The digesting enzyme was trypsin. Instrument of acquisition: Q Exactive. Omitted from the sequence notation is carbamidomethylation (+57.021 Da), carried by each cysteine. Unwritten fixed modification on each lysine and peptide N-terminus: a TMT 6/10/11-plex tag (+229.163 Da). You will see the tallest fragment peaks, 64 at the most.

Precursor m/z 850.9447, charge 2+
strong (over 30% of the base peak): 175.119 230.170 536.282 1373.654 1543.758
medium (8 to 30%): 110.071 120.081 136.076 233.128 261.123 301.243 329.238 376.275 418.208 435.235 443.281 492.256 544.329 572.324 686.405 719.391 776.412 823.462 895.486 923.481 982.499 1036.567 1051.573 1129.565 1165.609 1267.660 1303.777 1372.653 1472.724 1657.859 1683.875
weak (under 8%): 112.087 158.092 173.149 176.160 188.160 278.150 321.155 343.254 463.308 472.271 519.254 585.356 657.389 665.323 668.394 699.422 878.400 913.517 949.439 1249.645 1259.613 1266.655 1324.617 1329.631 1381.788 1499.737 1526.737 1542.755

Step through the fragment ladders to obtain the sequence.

Precursor at m/z 850.9447 and 2+, hence neutral mass 1699.875 Da.

Reading from the C-terminal end, the y series starts at water plus a proton (19.018):
y1 175.119: +156.101 = R
y3 435.235: +260.116 = a mass that would fit L/I + M(+15.99), or P + Y
y4 536.282: +101.047 = T
y5 665.323: +129.041 = E
y 982.499: +317.176 = a gap, not read here
y 1129.565: +147.066 = F
y 1372.653: +243.088 = a mass that would fit D + Q, or E + N, or G + W
Delta (MH+ - last y): 328.23 = V with the terminal +229.16

The b series is read from the N-terminus and starts from a proton (1.007):
b1 329.238: +328.231 = V with the terminal +229.16
b2 443.281: +114.043 = N
b3 572.324: +129.043 = E
b4 719.391: +147.067 = F
b5 776.412: +57.021 = G
b6 923.481: +147.069 = F
b7 1036.567: +113.086 = L/I
b8 1165.609: +129.042 = E
b9 1266.655: +101.046 = T
Gap from the last b ion to MH+ - H2O: 416.22 = a gap, not read here

Sequence with mass gaps: VNEFGFLET{260.116}R. Any L could be I.

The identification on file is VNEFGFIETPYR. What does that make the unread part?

The gap of 260.116 is PY, calculated 260.116.
The whole peptide comes to 1699.877 Da, against 1699.875 measured.

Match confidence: 0.99
Assignments: 112.087 [Imm-R-NH3], 120.081 [Imm-F], 136.076 [Imm-Y], 158.092 [y1-NH3], 175.119 [y1], 230.170 [intact tag], 233.128 [PY-CO internal], 261.123 [PY internal], 301.243 [a1], 321.155 [y2-NH3], 329.238 [b1], 418.208 [y3-NH3], 435.235 [y3], 443.281 [b2], 519.254 [y4-NH3], 536.282 [y4], 544.329 [a3], 572.324 [b3], 665.323 [y5], 719.391 [b4], 776.412 [b5], 895.486 [a6], 923.481 [b6], 982.499 [y8], 1036.567 [b7], 1129.565 [y9], 1165.609 [b8], 1266.655 [b9], 1372.653 [y11]